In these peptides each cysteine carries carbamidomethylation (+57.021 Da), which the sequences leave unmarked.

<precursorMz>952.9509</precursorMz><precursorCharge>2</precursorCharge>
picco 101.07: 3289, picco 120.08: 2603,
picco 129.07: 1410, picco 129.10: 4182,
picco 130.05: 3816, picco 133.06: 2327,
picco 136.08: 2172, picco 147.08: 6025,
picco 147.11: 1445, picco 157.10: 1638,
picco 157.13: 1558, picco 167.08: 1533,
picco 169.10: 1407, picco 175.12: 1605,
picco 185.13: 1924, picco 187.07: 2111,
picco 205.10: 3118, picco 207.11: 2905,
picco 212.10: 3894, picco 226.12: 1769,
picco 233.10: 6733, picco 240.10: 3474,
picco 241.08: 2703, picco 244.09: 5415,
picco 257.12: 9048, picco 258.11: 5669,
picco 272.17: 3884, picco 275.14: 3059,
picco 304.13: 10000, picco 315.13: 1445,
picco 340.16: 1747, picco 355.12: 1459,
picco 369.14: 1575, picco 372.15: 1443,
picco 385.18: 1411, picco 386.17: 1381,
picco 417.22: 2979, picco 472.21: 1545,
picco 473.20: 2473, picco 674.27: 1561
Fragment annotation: {"b3": 304.13, "y2-H2O": 257.12, "b2": 233.10, "y1": 147.08, "y2-NH3": 258.11, "int DAG": 244.09, "y1-NH3": 130.05, "Imm-Q": 101.07, "a2": 205.10, "y2": 275.14, "b4": 417.22, "int ADQ": 315.13, "int DQQ": 372.15, "y3-H2O": 385.18, "y1-H2O": 129.07, "y3-NH3": 386.17}
Leading candidate: TMAILDAGDSDILADQQQ
Assignment confidence: 90%
Competing matches: none close
Molecular formula: C78H129N21O32S
Monoisotopic mass: 1903.8833 Da
Cleavage: one end was not made by the enzyme
Residues whose order the peaks leave open: T1-M2, L5-Q16

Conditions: The material is from Neurospora crassa. Cleavage enzyme: trypsin. MS used: Q Exactive.